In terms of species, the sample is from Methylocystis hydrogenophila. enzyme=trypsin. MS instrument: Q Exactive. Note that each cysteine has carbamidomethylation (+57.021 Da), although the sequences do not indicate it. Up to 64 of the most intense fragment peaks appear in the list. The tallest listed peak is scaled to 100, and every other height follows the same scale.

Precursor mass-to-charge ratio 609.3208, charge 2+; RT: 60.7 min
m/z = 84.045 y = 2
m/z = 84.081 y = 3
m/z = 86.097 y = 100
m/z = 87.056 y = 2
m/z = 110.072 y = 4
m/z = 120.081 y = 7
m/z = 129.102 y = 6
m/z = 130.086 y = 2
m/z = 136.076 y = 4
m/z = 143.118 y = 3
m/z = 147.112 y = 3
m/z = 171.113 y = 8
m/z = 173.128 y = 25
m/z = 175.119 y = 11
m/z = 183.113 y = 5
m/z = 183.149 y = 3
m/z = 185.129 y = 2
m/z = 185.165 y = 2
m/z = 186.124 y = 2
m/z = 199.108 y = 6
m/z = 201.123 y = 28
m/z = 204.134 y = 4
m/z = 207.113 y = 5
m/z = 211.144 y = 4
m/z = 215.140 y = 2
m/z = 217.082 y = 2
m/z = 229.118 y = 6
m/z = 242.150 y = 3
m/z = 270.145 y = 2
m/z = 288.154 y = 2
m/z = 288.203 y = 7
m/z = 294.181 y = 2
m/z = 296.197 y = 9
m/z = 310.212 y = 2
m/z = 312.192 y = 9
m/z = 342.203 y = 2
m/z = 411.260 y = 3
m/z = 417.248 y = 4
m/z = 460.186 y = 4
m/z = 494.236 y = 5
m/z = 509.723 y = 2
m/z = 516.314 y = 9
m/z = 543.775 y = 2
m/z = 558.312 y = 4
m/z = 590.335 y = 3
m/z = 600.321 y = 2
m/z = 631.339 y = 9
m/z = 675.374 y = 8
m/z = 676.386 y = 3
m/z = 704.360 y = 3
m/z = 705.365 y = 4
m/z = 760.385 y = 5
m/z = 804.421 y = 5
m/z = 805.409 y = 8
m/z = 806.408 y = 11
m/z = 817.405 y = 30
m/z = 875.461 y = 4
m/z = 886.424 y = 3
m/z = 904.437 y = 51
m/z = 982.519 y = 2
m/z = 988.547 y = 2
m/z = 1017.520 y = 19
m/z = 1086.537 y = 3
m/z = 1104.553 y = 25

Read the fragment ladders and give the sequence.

Precursor m/z 609.3208 at 2+ works out to 1216.627 Da neutral mass.

Starting from water plus a proton (19.018), the y series reads from the C-terminus:
y1 175.119: +156.101 = R
y2 288.203: +113.084 = L/I
y3 417.248: +129.045 = E
y4 516.314: +99.066 = V
y5 631.339: +115.025 = D
y6 760.385: +129.046 = E
y7 817.405: +57.020 = G
y8 904.437: +87.032 = S
y9 1017.520: +113.083 = L/I
y10 1104.553: +87.033 = S
Remainder from the last y ion to MH+: 113.08 = L/I

Peptide match ISLSGEDVELR; calc. mass 1216.630 Da. The ladders do not distinguish L from I.

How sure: 99%
Explained peaks: y1 = 175.119; y2 = 288.203; y3 = 417.248; y4 = 516.314; y5 = 631.339; y6 = 760.385; y7 = 817.405; y8 = 904.437; y9 = 1017.520; y10 = 1104.553; b2 = 201.123; y8-18 = 886.424; y10-18 = 1086.537; y10-18^2 = 543.775; b2-18 = 183.113; b3-18 = 296.197; a2 = 173.128; p-18^2 = 600.321; internal-VE = 229.118; internal-SLS-18 = 270.145; internal-SLS = 288.154; internal-VEL = 342.203; immonium E-18 = 84.045; immonium L/I = 86.097